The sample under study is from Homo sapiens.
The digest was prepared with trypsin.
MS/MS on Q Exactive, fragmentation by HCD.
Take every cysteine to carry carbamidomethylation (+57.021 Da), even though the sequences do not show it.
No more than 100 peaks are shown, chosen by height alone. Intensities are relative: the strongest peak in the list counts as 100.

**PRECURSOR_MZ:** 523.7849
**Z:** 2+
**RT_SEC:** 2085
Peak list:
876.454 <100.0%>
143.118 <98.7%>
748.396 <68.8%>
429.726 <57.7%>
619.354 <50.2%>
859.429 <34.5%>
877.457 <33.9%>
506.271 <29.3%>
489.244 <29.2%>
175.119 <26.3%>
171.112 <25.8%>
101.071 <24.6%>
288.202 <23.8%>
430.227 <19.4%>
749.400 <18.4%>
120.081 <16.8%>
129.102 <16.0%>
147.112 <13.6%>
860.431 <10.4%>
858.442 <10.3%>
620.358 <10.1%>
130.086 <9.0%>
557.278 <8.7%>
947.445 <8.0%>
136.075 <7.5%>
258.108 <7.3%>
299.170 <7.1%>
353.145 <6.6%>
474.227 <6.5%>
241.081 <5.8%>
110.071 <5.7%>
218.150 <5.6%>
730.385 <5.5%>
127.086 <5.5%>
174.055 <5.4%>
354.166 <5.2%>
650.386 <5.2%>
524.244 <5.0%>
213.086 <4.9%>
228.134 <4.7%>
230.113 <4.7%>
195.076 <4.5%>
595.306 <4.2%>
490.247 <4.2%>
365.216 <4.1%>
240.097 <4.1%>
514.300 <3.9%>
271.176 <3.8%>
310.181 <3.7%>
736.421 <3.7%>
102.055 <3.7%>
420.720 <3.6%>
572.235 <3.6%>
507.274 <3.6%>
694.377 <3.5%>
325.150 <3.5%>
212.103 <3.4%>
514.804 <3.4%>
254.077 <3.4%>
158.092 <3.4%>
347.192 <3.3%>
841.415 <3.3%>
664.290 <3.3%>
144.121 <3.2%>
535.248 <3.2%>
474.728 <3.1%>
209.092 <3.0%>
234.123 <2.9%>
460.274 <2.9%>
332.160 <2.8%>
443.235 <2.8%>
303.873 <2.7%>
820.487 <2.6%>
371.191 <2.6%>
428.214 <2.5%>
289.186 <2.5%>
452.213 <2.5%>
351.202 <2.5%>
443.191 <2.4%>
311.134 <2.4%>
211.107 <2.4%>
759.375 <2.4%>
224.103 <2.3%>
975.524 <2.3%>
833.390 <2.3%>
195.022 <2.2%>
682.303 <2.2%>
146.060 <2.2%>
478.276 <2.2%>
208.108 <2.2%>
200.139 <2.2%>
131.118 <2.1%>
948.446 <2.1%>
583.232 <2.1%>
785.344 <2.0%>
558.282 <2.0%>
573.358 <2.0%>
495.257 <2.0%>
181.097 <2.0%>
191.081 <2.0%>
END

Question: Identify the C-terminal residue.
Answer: Residue: arginine (R).

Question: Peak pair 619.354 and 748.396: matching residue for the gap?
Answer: The residue matching the gap of 129.042 is glutamate (E), residue mass 129.043.

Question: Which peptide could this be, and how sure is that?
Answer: AVQELW(+31.99)LR - 0.90

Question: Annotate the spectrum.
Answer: 101.071 = immonium Q, 102.055 = immonium E, 143.118 = a(2), 144.121 = a(2) isotope, 158.092 = y(1)-NH3, 171.112 = b(2), 175.119 = y(1), 200.139 = internal VQ-CO, 228.134 = internal VQ, 230.113 = internal QE-CO, 240.097 = internal QE-H2O, 258.108 = internal QE, 271.176 = a(3), 288.202 = y(2), 299.170 = b(3), 310.181 = y(4)^2, 332.160 = internal LW(+31.99), 371.191 = internal QEL, 428.214 = b(4), 429.726 = y(6)-H2O^2, 430.227 = y(6)-H2O^2 isotope, 489.244 = y(3)-NH3, 490.247 = y(3)-NH3 isotope, 506.271 = y(3), 507.274 = y(3) isotope, 619.354 = y(4), 620.358 = y(4) isotope, 730.385 = y(5)-H2O, 748.396 = y(5), 749.400 = y(5) isotope, 858.442 = y(6)-H2O, 859.429 = y(6)-NH3, 860.431 = y(6)-NH3 isotope, 876.454 = y(6), 877.457 = y(6) isotope, 975.524 = y(7)

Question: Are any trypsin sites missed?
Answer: None.

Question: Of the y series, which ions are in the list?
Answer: y1, y2, y3, y4, y5, y6 and y7.

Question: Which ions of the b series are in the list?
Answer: b2, b3 and b4.